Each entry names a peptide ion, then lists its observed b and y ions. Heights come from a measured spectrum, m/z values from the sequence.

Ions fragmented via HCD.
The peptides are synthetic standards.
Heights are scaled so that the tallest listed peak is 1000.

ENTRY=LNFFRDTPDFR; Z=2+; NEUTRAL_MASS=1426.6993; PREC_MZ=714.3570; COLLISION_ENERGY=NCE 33
mz=175.119, ab=70, ion=y1;
mz=228.134, ab=60, ion=b2;
mz=322.187, ab=1000, ion=y2;
mz=375.203, ab=20, ion=b3;
mz=534.267, ab=20, ion=y4;
mz=635.315, ab=80, ion=y5;
mz=678.372, ab=20, ion=b5;
mz=750.342, ab=30, ion=y6;
mz=793.399, ab=90, ion=b6;
mz=894.447, ab=20, ion=b7;
mz=1106.526, ab=570, ion=b9;
mz=1253.595, ab=10, ion=b10

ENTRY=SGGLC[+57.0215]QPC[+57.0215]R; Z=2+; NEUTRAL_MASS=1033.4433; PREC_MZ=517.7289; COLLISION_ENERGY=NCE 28
mz=145.061, ab=70, ion=b2;
mz=175.119, ab=80, ion=y1;
mz=202.082, ab=270, ion=b3;
mz=315.166, ab=170, ion=b4;
mz=335.150, ab=40, ion=y2;
mz=360.649, ab=210, ion=y5²⁺;
mz=417.191, ab=80, ion=y6²⁺;
mz=432.202, ab=940, ion=y3;
mz=445.702, ab=90, ion=y7²⁺;
mz=474.213, ab=80, ion=y8²⁺;
mz=475.197, ab=90, ion=b5;
mz=560.261, ab=430, ion=y4;
mz=603.255, ab=80, ion=b6;
mz=720.292, ab=1000, ion=y5;
mz=833.376, ab=70, ion=y6;
mz=860.339, ab=20, ion=b8;
mz=890.397, ab=100, ion=y7;
mz=947.419, ab=20, ion=y8

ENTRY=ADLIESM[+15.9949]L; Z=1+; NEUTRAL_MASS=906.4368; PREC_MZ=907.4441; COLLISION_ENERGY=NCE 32
mz=187.071, ab=40, ion=b2;
mz=279.137, ab=300, ion=y2;
mz=300.155, ab=1000, ion=b3;
mz=366.169, ab=360, ion=y3;
mz=413.239, ab=140, ion=b4;
mz=495.212, ab=50, ion=y4;
mz=542.282, ab=90, ion=b5;
mz=608.296, ab=40, ion=y5;
mz=629.314, ab=70, ion=b6;
mz=776.349, ab=20, ion=b7

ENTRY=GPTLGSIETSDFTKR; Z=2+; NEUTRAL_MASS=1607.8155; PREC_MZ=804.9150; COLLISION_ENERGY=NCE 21
mz=175.119, ab=286, ion=y1;
mz=256.129, ab=143, ion=b3;
mz=369.213, ab=286, ion=b4;
mz=551.330, ab=428, ion=y4;
mz=620.812, ab=286, ion=y11²⁺;
mz=626.351, ab=286, ion=b7;
mz=677.354, ab=714, ion=y12²⁺;
mz=727.878, ab=143, ion=y13²⁺;
mz=753.389, ab=428, ion=y6;
mz=776.404, ab=143, ion=y14²⁺;
mz=854.437, ab=428, ion=y7;
mz=983.479, ab=1000, ion=y8;
mz=1058.500, ab=286, ion=b11;
mz=1096.563, ab=571, ion=y9;
mz=1183.595, ab=571, ion=y10;
mz=1240.617, ab=1000, ion=y11;
mz=1434.711, ab=143, ion=b14